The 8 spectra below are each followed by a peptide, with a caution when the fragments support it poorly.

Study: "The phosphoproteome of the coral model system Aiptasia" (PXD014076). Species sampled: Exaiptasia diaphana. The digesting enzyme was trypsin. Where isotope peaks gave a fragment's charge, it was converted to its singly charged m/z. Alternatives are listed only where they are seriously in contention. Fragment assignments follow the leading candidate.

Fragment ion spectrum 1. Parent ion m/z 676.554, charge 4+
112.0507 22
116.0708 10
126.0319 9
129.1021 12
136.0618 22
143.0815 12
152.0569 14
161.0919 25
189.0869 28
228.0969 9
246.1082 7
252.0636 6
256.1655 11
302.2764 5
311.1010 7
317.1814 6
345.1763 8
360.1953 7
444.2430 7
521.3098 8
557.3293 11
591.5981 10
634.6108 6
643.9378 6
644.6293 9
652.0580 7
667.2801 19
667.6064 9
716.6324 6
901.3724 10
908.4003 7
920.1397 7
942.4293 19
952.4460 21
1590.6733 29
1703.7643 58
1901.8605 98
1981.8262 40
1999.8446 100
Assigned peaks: y15²⁺ at 901.3724, y17 +PT at 1999.8446, y17³⁺ at 667.2801, b2 +ST at 189.0869, b3 +G at 246.1082, b4 +V at 345.1763, b5 +V at 444.2430, b6 +I at 557.3293, y1-H2O at 129.1021, y15-H3PO4 at 1703.7643, y17-H3PO4 at 1901.8605, y17-H2O at 1981.8262, b3-H2O at 228.0969, a2 at 161.0919, a4 at 317.1814, parent-H3PO4⁴⁺ at 652.0580, GVV internal at 256.1655, VIM(ox) internal at 360.1953
Suggested sequence: STGVVIM(ox)PTGES(ph)DDEEDEEKKALK [0.85]
Modifications: oxidation on M7 and phosphorylation on S12
Explained intensity: 65%
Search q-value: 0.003

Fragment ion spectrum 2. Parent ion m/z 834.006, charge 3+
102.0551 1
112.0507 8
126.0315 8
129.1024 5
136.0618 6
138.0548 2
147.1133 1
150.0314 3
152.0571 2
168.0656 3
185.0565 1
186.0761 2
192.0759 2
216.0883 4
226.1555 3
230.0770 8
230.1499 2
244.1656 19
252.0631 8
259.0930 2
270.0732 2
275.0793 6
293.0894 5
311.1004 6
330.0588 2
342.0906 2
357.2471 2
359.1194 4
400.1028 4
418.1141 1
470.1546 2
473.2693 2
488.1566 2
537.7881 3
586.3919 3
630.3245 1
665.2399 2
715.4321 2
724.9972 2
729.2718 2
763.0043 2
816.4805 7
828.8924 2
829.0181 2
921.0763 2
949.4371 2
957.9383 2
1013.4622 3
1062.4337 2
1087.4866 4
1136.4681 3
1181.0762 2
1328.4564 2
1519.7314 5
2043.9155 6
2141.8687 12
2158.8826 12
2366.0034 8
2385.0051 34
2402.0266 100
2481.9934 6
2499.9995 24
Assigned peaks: y1 +K at 147.1133, y2 +P at 244.1656, y3 +I at 357.2471, y5 +TK at 586.3919, y6 +E at 715.4321, y7 +T at 816.4805, y8²⁺ +E at 473.2693, y9²⁺ +E at 537.7881, y18 at 2141.8687, y20 +NE at 2385.0051, b2 +DN at 230.0770, b3 +E at 359.1194, b4 +E at 488.1566, y1-H2O at 129.1024, y2-H2O at 226.1555, y14-H3PO4 at 1519.7314, y15-H3PO4²⁺ at 828.8924, y17-H3PO4²⁺ at 957.9383, y18-H3PO4 at 2043.9155, y18-H2O²⁺ at 1062.4337, b3-NH3 at 342.0906, b4-H2O at 470.1546, b12-H3PO4 at 1328.4564, b13-H3PO4²⁺ at 729.2718, b19-H3PO4 at 2158.8826, parent at 2499.9995, imm(E) at 102.0551
Suggested sequence: DNEEEEHGGFS(ph)DEETETKIPK [0.99]
Modifications: phosphorylation on S11
Explained intensity: 44%
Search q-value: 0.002

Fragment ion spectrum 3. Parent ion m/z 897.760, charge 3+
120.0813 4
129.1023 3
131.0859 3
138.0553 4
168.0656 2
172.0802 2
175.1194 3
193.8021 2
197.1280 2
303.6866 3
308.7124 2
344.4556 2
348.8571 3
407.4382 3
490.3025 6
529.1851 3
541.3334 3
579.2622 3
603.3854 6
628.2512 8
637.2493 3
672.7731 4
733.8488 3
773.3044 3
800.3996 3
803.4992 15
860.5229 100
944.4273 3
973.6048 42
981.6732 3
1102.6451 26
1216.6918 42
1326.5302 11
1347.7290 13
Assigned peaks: y1 +R at 175.1194, y4 +TTL at 490.3025, y5 +L at 603.3854, y7 +SL at 803.4992, y8 +G at 860.5229, y9 +L at 973.6048, y10 +E at 1102.6451, y11 +N at 1216.6918, y12 +M at 1347.7290, b12²⁺ at 637.2493, b13²⁺ +A at 672.7731, b12-H2O²⁺ at 628.2512, b13-H2O at 1326.5302
Suggested sequence: KRS(ph)SASSEESGSAMNELGSLLTTLR [0.20] / KRSS(ph)ASSEESGSAMNELGSLLTTLR [0.15] / KRSSAS(ph)SEESGSAMNELGSLLTTLR [0.15] / KRSSASS(ph)EESGSAMNELGSLLTTLR [0.15]
The site of the modification is ambiguous.

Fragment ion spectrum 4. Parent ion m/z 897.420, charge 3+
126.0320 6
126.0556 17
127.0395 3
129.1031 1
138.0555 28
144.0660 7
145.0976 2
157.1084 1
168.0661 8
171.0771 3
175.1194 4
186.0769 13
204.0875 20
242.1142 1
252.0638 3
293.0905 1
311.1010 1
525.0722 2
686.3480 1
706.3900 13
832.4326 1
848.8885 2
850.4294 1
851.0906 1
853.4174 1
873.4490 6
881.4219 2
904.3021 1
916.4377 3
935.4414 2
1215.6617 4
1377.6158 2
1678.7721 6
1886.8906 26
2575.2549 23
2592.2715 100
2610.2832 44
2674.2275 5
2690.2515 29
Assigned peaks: y1 +R at 175.1194, y6 at 706.3900, b6 at 686.3480, b8 +TE at 916.4377, b13 at 1377.6158, y1-H2O at 157.1084, y8-H3PO4 at 832.4326, y11-H3PO4 at 1215.6617, b18-H3PO4 at 1886.8906, parent at 2690.2515
Suggested sequence: RAEVTETEASTSDNIRGS(ph)PYAISR [0.90]
Modifications: phosphorylation on S18
Explained intensity: 21%

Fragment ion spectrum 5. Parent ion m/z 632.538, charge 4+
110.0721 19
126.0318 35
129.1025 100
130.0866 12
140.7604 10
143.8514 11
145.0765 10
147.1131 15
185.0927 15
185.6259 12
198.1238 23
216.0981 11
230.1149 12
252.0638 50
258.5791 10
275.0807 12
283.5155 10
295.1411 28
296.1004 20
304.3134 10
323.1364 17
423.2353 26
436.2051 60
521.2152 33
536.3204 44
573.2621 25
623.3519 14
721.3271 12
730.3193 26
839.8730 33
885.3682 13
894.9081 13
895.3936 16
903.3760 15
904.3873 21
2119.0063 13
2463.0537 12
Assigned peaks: y1 +K at 147.1131, y4 +SSD at 436.2051, y5 +H at 573.2621, y8 +DNT at 903.3760, y15²⁺ at 839.8730, b2 +KS(ph) at 296.1004, b4 +PQ at 521.2152, b6 +LS at 721.3271, y1-H2O at 129.1025, y1-NH3 at 130.0866, y8-H2O at 885.3682, y13-NH3²⁺ at 730.3193, y16-H2O²⁺ at 894.9081, y16-NH3²⁺ at 895.3936, b2-H3PO4 at 198.1238, b4-H3PO4 at 423.2353, b5-H3PO4 at 536.3204, b6-H3PO4 at 623.3519, SQ internal at 216.0981, QT internal at 230.1149, imm(H) at 110.0721
Suggested sequence: KS(ph)PQLSQTTQETSKDNTHSSDK [0.90]
Modifications: phosphorylation on S2
Explained intensity: 66%
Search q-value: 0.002

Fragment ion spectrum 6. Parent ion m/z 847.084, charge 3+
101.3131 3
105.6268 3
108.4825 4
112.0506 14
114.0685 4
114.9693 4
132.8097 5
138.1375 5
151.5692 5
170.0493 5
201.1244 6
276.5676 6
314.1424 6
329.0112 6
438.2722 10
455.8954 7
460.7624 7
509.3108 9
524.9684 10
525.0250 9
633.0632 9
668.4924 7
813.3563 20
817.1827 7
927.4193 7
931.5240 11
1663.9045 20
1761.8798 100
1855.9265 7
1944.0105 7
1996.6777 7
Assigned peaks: y4 at 438.2722, y5 +A at 509.3108, y9 at 931.5240, y17 at 1761.8798, y17-H3PO4 at 1663.9045
Suggested sequence: DSSEVFIPPVS(ph)PSSVPLPDAPPPK [0.30] / DSSEVFIPPVSPSS(ph)VPLPDAPPPK [0.15] / DSSEVFIPPVSPS(ph)SVPLPDAPPPK [0.10]
The site of the modification is ambiguous.

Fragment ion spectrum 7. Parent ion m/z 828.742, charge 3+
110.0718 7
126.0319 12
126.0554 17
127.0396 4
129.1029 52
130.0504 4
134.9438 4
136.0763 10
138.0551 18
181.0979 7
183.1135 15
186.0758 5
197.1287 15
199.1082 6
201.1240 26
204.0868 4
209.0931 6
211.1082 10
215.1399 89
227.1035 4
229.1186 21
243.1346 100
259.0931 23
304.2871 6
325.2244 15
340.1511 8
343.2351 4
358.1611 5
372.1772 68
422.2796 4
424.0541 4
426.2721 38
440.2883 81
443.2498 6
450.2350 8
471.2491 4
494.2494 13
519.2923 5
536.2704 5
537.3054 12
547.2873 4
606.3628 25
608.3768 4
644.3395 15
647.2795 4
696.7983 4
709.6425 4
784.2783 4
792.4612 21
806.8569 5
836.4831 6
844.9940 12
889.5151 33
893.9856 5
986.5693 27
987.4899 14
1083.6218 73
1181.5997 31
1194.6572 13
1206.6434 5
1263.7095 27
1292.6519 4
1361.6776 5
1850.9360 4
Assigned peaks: y3 +PVK at 343.2351, y4 +P at 440.2883, y9 at 987.4899, y9²⁺ at 494.2494, y11 +PP at 1181.5997, b2 +LE at 243.1346, b3 +E at 372.1772, b4 +V at 471.2491, y1-H2O at 129.1029, y3-H2O at 325.2244, y4-H2O at 422.2796, y6-H3PO4 at 608.3768, y8-H3PO4 at 792.4612, y9-H3PO4 at 889.5151, y10-H3PO4 at 986.5693, y11-H3PO4 at 1083.6218, y17-H3PO4²⁺ at 893.9856, a2 at 215.1399, a4 at 443.2498, PT-H2O internal at 181.0979, PV internal at 197.1287, PT internal at 199.1082, EV-CO internal at 201.1240, EP-H2O internal at 209.0931, EV-H2O internal at 211.1082, EP internal at 227.1035, EV internal at 229.1186, EE internal at 259.0931, EEV-H2O internal at 340.1511, EEV internal at 358.1611
Suggested sequence: LEEVEPVKT(ph)PTPPPPSVS(ph)PPVK [0.60] / LEEVEPVKTPT(ph)PPPPSVS(ph)PPVK [0.35]
The site of the modification is ambiguous.

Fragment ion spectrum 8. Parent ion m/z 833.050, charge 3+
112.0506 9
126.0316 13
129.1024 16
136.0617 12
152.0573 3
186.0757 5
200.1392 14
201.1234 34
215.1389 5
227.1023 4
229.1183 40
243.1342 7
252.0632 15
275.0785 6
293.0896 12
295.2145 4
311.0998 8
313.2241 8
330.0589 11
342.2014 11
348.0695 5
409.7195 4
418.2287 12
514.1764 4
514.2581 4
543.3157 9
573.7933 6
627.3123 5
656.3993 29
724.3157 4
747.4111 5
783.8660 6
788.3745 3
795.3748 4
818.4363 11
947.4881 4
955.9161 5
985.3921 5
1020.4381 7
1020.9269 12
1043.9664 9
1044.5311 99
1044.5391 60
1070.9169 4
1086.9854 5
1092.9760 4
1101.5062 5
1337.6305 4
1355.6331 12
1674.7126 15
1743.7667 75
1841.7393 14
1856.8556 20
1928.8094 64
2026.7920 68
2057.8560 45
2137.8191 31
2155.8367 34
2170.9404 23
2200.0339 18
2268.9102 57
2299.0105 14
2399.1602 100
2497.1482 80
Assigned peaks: y4 at 418.2287, y7 +SNK at 747.4111, y8 +A at 818.4363, y8²⁺ at 409.7195, y9 +E at 947.4881, y10 +P at 1044.5311, y17 at 1841.7393, y20²⁺ +TEL at 1092.9760, b2 +AK at 200.1392, b3 +I at 313.2241, b5 +TE at 543.3157, b6 +L at 656.3993, y1-H2O at 129.1024, y10-NH3²⁺ at 514.2581, y17-H3PO4 at 1743.7667, y18-H3PO4 at 1856.8556, y20-H3PO4²⁺ at 1043.9664, y21-H3PO4 at 2200.0339, b3-H2O at 295.2145, b13-H3PO4 at 1355.6331, parent at 2497.1482, PEASNK internal at 627.3123
Suggested sequence: AKITELPSDDDST(ph)PEASNKPSSK [0.35] / AKITELPS(ph)DDDSTPEASNKPSSK [0.25] / AKITELPSDDDS(ph)TPEASNKPSSK [0.25]
The site of the modification is ambiguous.